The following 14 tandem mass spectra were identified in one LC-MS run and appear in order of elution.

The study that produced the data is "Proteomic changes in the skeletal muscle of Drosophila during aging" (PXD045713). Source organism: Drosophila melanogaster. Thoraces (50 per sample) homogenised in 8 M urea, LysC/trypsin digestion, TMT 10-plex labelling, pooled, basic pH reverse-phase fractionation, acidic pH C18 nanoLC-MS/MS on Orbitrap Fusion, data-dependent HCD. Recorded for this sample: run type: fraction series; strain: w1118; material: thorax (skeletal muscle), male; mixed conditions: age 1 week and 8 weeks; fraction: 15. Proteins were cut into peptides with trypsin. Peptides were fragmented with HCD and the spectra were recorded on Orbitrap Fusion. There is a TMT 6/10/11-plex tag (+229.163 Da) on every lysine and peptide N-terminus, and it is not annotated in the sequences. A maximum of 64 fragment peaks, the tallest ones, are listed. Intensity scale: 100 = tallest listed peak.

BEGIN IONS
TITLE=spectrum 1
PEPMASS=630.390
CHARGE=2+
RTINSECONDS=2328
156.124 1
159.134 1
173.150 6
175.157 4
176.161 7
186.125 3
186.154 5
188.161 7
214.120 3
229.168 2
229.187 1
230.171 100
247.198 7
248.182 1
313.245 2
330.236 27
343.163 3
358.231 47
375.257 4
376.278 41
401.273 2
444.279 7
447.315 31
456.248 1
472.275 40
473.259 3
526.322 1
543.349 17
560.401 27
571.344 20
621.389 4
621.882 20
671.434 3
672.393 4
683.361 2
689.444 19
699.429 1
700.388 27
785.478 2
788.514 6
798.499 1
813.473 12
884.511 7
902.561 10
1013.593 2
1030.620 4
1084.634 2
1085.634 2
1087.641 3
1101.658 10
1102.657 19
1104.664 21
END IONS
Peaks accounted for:
376.278	y1 +K
447.315	y2 +A
560.401	y3 +L
689.444	y4 +E
788.514	y5 +V
902.561	y6 +N
358.231	b1 +Q
472.275	b2 +N
571.344	b3 +V
700.388	b4 +E
813.473	b5 +L
884.511	b6 +A
671.434	y4-H2O
683.361	b4-NH3
330.236	a1
444.279	a2
543.349	a3
672.393	a4
785.478	a5
621.389	precursor-H2O++
621.882	precursor-NH3++
186.125	int(NV-CO)
214.120	int(NV)
343.163	int(NVE)
456.248	int(NVEL)
230.171	intact tag
Suggested sequence: QNVELAK
Probability: 0.99
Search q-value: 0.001
Order not fixed by the main ion series: none

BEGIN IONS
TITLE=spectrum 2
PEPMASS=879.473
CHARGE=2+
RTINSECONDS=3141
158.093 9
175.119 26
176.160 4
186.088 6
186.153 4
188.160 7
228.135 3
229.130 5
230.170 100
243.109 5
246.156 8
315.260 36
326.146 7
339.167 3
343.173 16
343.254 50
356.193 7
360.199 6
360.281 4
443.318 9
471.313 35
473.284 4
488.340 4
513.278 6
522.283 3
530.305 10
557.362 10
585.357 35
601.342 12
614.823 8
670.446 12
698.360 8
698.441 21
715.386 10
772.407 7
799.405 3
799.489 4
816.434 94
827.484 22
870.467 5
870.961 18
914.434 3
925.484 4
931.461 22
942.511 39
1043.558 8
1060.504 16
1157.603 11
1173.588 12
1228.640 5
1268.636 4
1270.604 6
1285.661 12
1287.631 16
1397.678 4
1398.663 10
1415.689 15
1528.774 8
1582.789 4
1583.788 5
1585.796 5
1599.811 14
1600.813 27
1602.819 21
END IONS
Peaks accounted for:
175.119	y1 +R
246.156	y2 +A
360.199	y3 +N
473.284	y4 +L
530.305	y5 +G
601.342	y6 +A
715.386	y7 +N
816.434	y8 +T
931.461	y9 +D
1060.504	y10 +E
1173.588	y11 +L
1287.631	y12 +N
1415.689	y13 +Q
343.254	b1 +L
471.313	b2 +Q
585.357	b3 +N
698.441	b4 +L
827.484	b5 +E
942.511	b6 +D
1043.558	b7 +T
1157.603	b8 +N
1228.640	b9 +A
1285.661	b10 +G
158.093	y1-NH3
229.130	y2-NH3
343.173	y3-NH3
513.278	y5-NH3
698.360	y7-NH3
799.405	y8-NH3
914.434	y9-NH3
1270.604	y12-NH3
1397.678	y13-H2O
1398.663	y13-NH3
925.484	b6-NH3
1268.636	b10-NH3
315.260	a1
443.318	a2
557.362	a3
670.446	a4
799.489	a5
870.467	precursor-H2O++
870.961	precursor-NH3++
186.088	int(NA)
228.135	int(NL)
243.109	int(QN)
356.193	int(QNL)
230.170	intact tag
Suggested sequence: LQNLEDTNAGLNAR
Probability: 0.99
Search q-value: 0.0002
Order not fixed by the main ion series: none

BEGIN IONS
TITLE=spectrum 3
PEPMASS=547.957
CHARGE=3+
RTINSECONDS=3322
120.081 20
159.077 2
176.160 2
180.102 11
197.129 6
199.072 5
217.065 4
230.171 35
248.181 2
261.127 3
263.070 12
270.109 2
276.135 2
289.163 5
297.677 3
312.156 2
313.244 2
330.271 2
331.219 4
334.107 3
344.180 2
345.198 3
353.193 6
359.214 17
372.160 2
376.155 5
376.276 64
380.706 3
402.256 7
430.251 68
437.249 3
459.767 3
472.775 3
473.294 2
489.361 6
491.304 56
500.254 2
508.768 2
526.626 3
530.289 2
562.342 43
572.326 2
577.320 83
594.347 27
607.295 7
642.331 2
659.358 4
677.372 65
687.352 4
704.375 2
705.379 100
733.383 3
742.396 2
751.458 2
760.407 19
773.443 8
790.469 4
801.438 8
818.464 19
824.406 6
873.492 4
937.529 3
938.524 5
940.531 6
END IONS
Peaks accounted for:
376.276	y1 +K
491.304	y2 +D
562.342	y3 +A
677.372	y4 +D
824.406	y5 +M(ox)
642.331	y9++
359.214	b1 +E
430.251	b2 +A
577.320	b3 +F
705.379	b4 +Q
818.464	b5 +L
473.294	y2-H2O
659.358	y4-H2O
760.407	y5-CH4SO
873.492	y6-CH4SO
801.438	b5-NH3
331.219	a1
402.256	a2
790.469	a5
526.626	precursor-CH4SO+++
261.127	int(LM(ox))
263.070	int(M(ox)D)
276.135	int(FQ)
334.107	int(M(ox)DA)
376.155	int(LM(ox)D)
120.081	imm. F
230.171	intact tag
Suggested sequence: EAFQLM(ox)DADK
Probability: 0.99
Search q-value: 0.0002
Order not fixed by the main ion series: none

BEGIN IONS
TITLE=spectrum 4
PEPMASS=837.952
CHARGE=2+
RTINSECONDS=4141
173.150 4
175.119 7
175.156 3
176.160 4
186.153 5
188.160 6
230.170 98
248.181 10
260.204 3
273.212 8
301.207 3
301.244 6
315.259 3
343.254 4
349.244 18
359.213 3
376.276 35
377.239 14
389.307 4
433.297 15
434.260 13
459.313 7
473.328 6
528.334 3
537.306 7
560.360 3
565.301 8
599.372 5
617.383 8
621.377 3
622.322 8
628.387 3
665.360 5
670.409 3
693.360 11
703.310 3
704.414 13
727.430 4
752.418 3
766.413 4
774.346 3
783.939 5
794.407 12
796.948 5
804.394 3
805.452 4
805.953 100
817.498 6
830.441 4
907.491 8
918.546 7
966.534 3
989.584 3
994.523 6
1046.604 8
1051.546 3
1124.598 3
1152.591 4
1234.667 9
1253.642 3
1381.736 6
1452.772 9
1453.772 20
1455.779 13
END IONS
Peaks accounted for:
376.276	y1 +K
377.239	b1 +F
434.260	b2 +G
565.301	b3 +M
622.322	b4 +G
693.360	b5 +A
794.407	b6 +T
907.491	b7 +L
994.523	b8 +S
1051.546	b9 +G
1152.591	b10 +T
459.313	y2-CH4SO
560.360	y3-CH4SO
617.383	y4-CH4SO
704.414	y5-CH4SO
817.498	y6-CH4SO
918.546	y7-CH4SO
989.584	y8-CH4SO
1046.604	y9-CH4SO
1234.667	y11-CH4SO
349.244	a1
537.306	a3
665.360	a5
766.413	a6
966.534	a8
1124.598	a10
805.953	precursor-CH4SO++
230.170	intact tag
Suggested sequence: FGMGATLSGTM(ox)K
Probability: 0.99
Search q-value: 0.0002
Order not fixed by the main ion series: none

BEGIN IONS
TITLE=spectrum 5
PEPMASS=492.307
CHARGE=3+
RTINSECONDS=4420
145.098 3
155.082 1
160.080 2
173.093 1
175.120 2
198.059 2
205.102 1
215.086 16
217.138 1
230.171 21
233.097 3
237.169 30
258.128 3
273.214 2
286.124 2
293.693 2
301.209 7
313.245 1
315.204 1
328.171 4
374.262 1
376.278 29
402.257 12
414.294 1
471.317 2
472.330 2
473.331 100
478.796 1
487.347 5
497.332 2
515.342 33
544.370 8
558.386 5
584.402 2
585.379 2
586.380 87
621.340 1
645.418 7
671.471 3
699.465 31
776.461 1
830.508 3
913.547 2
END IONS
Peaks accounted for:
376.278	y1 +K
473.331	y2 +P
237.169	y2++
544.370	y3 +A
645.418	y4 +T
776.461	y5 +M
301.209	b1 +A
402.257	b2 +T
515.342	b3 +L
586.380	b4 +A
699.465	b5 +I
830.508	b6 +M
497.332	b3-H2O
913.547	b7-H2O
273.214	a1
374.262	a2
487.347	a3
558.386	a4
671.471	a5
145.098	int(TA-CO)
155.082	int(TA-H2O)
173.093	int(TA)
205.102	int(MT-CO)
215.086	int(MT-H2O)
233.097	int(MT)
230.171	intact tag
Suggested sequence: ATLAIMTAPK
Probability: 0.99
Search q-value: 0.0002
Order not fixed by the main ion series: none

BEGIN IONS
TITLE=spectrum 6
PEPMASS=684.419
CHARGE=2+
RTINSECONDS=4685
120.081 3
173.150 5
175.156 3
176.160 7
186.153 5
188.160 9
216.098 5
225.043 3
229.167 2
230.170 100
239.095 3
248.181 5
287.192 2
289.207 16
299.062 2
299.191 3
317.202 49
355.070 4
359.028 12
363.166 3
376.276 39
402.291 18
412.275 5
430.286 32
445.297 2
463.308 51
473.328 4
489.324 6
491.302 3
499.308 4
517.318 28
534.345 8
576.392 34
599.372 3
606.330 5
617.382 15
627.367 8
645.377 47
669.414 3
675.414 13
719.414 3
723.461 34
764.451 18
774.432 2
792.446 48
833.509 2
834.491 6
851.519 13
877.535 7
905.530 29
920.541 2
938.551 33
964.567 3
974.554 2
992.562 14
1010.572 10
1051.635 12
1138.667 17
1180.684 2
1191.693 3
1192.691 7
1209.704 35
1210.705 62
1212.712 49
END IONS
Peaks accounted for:
376.276	y1 +K
463.308	y2 +S
576.392	y3 +L
723.461	y4 +F
851.519	y5 +Q
938.551	y6 +S
1051.635	y7 +L
317.202	b1 +S
430.286	b2 +L
517.318	b3 +S
645.377	b4 +Q
792.446	b5 +F
905.530	b6 +L
992.562	b7 +S
445.297	y2-H2O
833.509	y5-H2O
834.491	y5-NH3
920.541	y6-H2O
412.275	b2-H2O
499.308	b3-H2O
627.367	b4-H2O
774.432	b5-H2O
974.554	b7-H2O
289.207	a1
402.291	a2
489.324	a3
617.382	a4
764.451	a5
877.535	a6
964.567	a7
675.414	precursor-H2O++
216.098	int(SQ)
363.166	int(SQF)
120.081	imm. F
230.170	intact tag
Suggested sequence: SLSQFLSK
Probability: 0.99
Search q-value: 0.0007
Order not fixed by the main ion series: none

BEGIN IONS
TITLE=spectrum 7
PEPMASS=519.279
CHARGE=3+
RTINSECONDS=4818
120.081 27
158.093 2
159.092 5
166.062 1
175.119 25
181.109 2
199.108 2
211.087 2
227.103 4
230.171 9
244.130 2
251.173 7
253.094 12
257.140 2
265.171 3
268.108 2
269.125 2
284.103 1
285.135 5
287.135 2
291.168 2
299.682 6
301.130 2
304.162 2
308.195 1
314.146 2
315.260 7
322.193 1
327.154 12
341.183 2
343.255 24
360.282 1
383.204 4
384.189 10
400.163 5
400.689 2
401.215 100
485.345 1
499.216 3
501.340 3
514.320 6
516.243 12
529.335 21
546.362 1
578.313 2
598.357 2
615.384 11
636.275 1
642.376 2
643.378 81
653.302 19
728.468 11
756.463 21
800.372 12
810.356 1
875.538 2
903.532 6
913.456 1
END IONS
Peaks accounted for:
175.119	y1 +R
304.162	y2 +E
401.215	y3 +P
516.243	y4 +D
653.302	y5 +H
327.154	y5++
800.372	y6 +F
400.689	y6++
913.456	y7 +I
343.255	b1 +L
529.335	b2 +W
643.378	b3 +N
756.463	b4 +I
903.532	b5 +F
578.313	b7++ +HD
158.093	y1-NH3
287.135	y2-NH3
383.204	y3-H2O
384.189	y3-NH3
499.216	y4-NH3
636.275	y5-NH3
315.260	a1
501.340	a2
615.384	a3
728.468	a4
875.538	a5
199.108	int(PE-CO)
227.103	int(PE)
253.094	int(HD)
257.140	int(FH-CO)
285.135	int(FH)
301.130	int(WN)
400.163	int(FHD)
120.081	imm. F
159.092	imm. W
230.171	intact tag
Suggested sequence: LWNIFHDPER
Probability: 0.99
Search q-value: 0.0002
Order not fixed by the main ion series: none

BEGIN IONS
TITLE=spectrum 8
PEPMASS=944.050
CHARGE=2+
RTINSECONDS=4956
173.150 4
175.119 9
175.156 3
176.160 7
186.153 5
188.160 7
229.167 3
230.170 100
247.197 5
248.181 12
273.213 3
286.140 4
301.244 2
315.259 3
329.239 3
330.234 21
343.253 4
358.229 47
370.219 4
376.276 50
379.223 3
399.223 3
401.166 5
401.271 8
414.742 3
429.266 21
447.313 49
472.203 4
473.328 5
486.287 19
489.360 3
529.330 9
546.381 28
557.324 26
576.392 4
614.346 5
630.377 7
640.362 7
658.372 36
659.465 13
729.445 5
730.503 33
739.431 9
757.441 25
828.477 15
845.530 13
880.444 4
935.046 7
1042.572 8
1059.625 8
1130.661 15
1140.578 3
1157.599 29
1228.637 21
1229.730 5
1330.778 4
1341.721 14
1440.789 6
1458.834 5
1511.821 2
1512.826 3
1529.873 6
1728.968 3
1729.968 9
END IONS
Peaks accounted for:
376.276	y1 +K
447.313	y2 +A
546.381	y3 +V
659.465	y4 +L
730.503	y5 +A
845.530	y6 +D
1059.625	y8 +DV
1130.661	y9 +A
1229.730	y10 +V
1330.778	y11 +T
1458.834	y13 +GA
1529.873	y14 +A
358.229	b1 +Q
429.266	b2 +A
486.287	b3 +G
557.324	b4 +A
658.372	b5 +T
757.441	b6 +V
828.477	b7 +A
1042.572	b9 +DV
1157.599	b10 +D
1228.637	b11 +A
1341.721	b12 +L
1440.789	b13 +V
1511.821	b14 +A
640.362	b5-H2O
739.431	b6-H2O
1140.578	b10-NH3
330.234	a1
401.271	a2
529.330	a4
630.377	a5
729.445	a6
935.046	precursor-H2O++
286.140	int(VAD)
399.223	int(VDAL)
401.166	int(ADVD)
230.170	intact tag
1512.826	b14 M+1
Suggested sequence: QAGATVADVDALVAK
Probability: 0.99
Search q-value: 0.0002
Order not fixed by the main ion series: D8-V9

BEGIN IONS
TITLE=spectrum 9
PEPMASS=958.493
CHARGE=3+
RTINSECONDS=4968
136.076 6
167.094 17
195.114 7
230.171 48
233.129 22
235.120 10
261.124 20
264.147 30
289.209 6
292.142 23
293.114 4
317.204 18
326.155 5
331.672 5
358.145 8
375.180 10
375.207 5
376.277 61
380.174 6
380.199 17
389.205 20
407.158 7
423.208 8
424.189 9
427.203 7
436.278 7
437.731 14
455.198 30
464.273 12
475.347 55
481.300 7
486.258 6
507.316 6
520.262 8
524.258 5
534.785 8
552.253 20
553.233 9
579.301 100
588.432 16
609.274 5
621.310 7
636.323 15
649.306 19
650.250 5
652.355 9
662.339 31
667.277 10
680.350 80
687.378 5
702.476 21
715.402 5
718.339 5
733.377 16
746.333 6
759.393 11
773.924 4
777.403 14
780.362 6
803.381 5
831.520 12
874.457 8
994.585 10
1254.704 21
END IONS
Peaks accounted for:
376.277	y1 +K
475.347	y2 +V
588.432	y3 +I
702.476	y4 +N
831.520	y5 +E
994.585	y6 +Y
1254.704	y8 +PY
317.204	b1 +S
464.273	b2 +F
579.301	b3 +D
680.350	b4 +T
777.403	b5 +P
874.457	b6 +P
687.378	y9-H2O++
662.339	b4-H2O
759.393	b5-H2O
289.209	a1
436.278	a2
652.355	a4
195.114	int(PP)
233.129	int(PY-CO)
235.120	int(HP)
261.124	int(PY)
292.142	int(PGH)
293.114	int(YE)
326.155	int(PPM)
358.145	int(PME)
407.158	int(YEN)
423.208	int(PPPM)
424.189	int(PYY)
455.198	int(PPME)
520.262	int(PPPPM)
552.253	int(PPPME)
553.233	int(PYYE)
609.274	int(PPMEPG)
649.306	int(PPPPME)
667.277	int(PYYEN)
780.362	int(PYYENI)
136.076	imm. Y
230.171	intact tag
Suggested sequence: SFDTPPPPMEPGHPYYENIVK
Probability: 0.99
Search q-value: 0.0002
Order not fixed by the main ion series: P7-H13, P14-Y15

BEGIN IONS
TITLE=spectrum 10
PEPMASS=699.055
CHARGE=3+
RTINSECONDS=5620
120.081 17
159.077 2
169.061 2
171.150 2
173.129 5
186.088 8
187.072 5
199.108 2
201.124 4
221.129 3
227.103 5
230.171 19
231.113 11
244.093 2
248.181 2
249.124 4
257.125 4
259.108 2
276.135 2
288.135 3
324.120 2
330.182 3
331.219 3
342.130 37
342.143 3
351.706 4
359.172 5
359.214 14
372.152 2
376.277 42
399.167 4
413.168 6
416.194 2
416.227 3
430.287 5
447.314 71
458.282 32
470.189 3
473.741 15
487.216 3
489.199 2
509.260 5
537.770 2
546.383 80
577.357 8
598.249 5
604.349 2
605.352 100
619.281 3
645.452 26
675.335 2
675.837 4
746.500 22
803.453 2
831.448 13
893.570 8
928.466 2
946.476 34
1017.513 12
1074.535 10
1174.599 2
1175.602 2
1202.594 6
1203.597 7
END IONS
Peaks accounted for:
376.277	y1 +K
447.314	y2 +A
546.383	y3 +V
645.452	y4 +V
746.500	y5 +T
893.570	y6 +F
359.214	b1 +E
458.282	b2 +V
605.352	b3 +F
831.448	b5 +PE
946.476	b6 +D
1017.513	b7 +A
1074.535	b8 +G
1202.594	b9 +Q
928.466	b6-H2O
331.219	a1
430.287	a2
577.357	a3
803.453	a5
1174.599	a9
159.077	int(DA-CO)
173.129	int(TV-CO)
186.088	int(GQ)
187.072	int(DA)
199.108	int(PE-CO)
201.124	int(TV)
221.129	int(FT-CO)
227.103	int(PE)
231.113	int(FT-H2O)
244.093	int(DAG)
249.124	int(FT)
257.125	int(AGQ)
276.135	int(QF)
324.120	int(PED-H2O)
342.130	int(PED)
372.152	int(DAGQ)
413.168	int(PEDA)
470.189	int(PEDAG)
489.199	int(FPED)
598.249	int(PEDAGQ)
120.081	imm. F
230.171	intact tag
1175.602	a9 M+1
1203.597	b9 M+1
Suggested sequence: EVFPEDAGQFTVVAK
Probability: 0.99
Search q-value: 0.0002
Order not fixed by the main ion series: P4-E5

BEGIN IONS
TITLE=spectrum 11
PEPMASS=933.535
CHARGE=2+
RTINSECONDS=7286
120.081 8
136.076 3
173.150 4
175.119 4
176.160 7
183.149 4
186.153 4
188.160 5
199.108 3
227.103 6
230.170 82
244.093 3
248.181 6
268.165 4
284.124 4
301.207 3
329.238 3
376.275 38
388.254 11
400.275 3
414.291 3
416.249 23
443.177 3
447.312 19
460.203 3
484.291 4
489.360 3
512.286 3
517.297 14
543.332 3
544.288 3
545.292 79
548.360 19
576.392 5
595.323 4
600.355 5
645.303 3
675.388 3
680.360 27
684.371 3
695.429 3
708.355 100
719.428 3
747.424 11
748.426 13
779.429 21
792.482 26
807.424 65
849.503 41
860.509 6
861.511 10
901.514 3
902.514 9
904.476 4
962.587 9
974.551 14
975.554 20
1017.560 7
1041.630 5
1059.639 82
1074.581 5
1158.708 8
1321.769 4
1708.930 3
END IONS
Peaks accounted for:
376.275	y1 +K
447.312	y2 +A
548.360	y3 +T
695.429	y4 +F
792.482	y5 +P
849.503	y6 +G
962.587	y7 +L
1059.639	y8 +P
1158.708	y9 +V
1321.769	y10 +Y
416.249	b1 +W
545.292	b2 +E
708.355	b3 +Y
807.424	b4 +V
904.476	b5 +P
1017.560	b6 +L
1074.581	b7 +G
1041.630	y8-H2O
388.254	a1
517.297	a2
680.360	a3
779.429	a4
268.165	int(PLG)
512.286	int(PLGPF)
120.081	imm. F
136.076	imm. Y
230.170	intact tag
Suggested sequence: WEYVPLGPFTAK
Probability: 0.99
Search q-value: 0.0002
Order not fixed by the main ion series: none

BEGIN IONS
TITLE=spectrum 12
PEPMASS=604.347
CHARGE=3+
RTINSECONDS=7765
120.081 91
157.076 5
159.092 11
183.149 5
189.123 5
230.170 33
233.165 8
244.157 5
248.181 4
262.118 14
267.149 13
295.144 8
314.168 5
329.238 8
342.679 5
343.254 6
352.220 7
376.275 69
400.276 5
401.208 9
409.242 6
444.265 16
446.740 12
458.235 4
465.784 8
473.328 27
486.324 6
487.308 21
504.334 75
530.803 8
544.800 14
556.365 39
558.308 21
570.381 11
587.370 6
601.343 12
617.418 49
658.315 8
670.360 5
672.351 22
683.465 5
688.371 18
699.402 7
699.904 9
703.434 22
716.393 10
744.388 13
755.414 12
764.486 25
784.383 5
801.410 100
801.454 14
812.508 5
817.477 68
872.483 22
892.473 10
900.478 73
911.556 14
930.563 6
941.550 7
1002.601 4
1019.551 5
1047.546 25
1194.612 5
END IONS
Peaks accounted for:
376.275	y1 +K
504.334	y2 +Q
617.418	y3 +L
764.486	y4 +F
911.556	y5 +F
329.238	b1 +V
444.265	b2 +D
558.308	b3 +N
744.388	b4 +W
801.410	b5 +G
900.478	b6 +V
1047.546	b7 +F
1194.612	b8 +F
486.324	y2-H2O
487.308	y2-NH3
244.157	y2-NH3++
784.383	b5-NH3
716.393	a4
872.483	a6
1019.551	a7
267.149	int(FF-CO)
295.144	int(FF)
120.081	imm. F
159.092	imm. W
230.170	intact tag
Suggested sequence: VDNWGVFFLQK
Probability: 0.99
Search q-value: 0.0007
Order not fixed by the main ion series: none

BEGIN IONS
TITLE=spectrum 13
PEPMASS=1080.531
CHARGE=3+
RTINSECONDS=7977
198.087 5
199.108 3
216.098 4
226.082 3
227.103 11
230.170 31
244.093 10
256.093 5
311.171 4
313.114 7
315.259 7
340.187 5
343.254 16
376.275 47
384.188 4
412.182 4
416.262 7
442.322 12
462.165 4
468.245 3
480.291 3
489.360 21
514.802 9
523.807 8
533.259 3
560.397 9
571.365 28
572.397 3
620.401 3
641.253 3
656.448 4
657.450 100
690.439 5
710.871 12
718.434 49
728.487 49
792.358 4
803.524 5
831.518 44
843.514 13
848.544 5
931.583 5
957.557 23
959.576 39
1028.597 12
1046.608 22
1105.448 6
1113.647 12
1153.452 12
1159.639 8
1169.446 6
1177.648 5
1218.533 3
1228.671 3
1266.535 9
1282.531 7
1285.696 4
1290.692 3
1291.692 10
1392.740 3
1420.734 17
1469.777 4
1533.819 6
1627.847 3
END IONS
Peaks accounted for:
376.275	y1 +K
489.360	y2 +I
620.401	y3 +M
1290.692	y9
533.259	b3 +MGD
792.358	b5 +MQ
1169.446	b8 +M(ox)DD
1282.531	b9 +L
1105.448	b8-CH4SO
1218.533	b9-CH4SO
230.170	intact tag
Suggested sequence: MGDMQM(ox)DDLPELQSILAQQDDMIK
Probability: 0.85
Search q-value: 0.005
Order not fixed by the main ion series: M1-D3, M4-Q5, M6-D8, P10-I15, L16-D21

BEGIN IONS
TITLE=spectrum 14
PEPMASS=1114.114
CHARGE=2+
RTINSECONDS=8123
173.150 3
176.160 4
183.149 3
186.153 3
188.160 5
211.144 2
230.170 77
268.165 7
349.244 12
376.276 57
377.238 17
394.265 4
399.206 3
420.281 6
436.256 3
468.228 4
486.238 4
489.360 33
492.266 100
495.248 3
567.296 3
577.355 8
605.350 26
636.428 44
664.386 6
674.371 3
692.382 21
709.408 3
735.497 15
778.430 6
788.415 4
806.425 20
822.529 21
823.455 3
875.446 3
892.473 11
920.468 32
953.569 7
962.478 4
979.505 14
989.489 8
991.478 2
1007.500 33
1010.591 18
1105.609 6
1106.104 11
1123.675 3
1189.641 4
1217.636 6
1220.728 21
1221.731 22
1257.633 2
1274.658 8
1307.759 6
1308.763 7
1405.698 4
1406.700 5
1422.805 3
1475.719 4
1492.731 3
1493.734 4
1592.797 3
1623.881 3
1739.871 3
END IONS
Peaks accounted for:
376.276	y1 +K
489.360	y2 +L
636.428	y3 +F
735.497	y4 +V
822.529	y5 +S
953.569	y6 +M
1010.591	y7 +G
1123.675	y8 +L
1220.728	y9 +P
1307.759	y10 +S
377.238	b1 +F
492.266	b2 +D
605.350	b3 +L
692.382	b4 +S
806.425	b5 +N
920.468	b6 +N
1007.500	b7 +S
1217.636	b9 +PL
1274.658	b10 +G
1405.698	b11 +M
1492.731	b12 +S
674.371	b4-H2O
788.415	b5-H2O
989.489	b7-H2O
1257.633	b10-NH3
349.244	a1
577.355	a3
664.386	a4
778.430	a5
892.473	a6
979.505	a7
1189.641	a9
1105.609	precursor-NH3++
183.149	int(PL-CO)
211.144	int(PL)
268.165	int(PLG)
399.206	int(PLGM)
486.238	int(PLGMS)
230.170	intact tag
1106.104	precursor-NH3++ M+1
1221.731	y9 M+1
1308.763	y10 M+1
1406.700	b11 M+1
1493.734	b12 M+1
Suggested sequence: FDLSNNSPLGMSVFLK
Probability: 0.99
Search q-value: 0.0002
Order not fixed by the main ion series: none